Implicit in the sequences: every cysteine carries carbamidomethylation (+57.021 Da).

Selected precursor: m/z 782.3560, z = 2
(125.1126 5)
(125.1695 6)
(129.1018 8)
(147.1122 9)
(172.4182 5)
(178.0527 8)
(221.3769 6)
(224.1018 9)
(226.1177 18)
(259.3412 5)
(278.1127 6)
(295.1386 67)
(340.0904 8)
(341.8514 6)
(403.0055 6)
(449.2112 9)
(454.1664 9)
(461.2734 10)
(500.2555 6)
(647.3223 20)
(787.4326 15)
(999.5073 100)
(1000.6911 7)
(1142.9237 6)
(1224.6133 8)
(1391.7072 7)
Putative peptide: unassigned

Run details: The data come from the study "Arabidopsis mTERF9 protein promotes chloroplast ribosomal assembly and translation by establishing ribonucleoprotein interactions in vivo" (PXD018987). Species sampled: Arabidopsis thaliana. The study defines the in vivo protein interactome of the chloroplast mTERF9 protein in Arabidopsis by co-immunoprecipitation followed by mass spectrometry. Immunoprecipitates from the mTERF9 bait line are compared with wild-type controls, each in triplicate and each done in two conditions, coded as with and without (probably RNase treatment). Recorded on Q Exactive.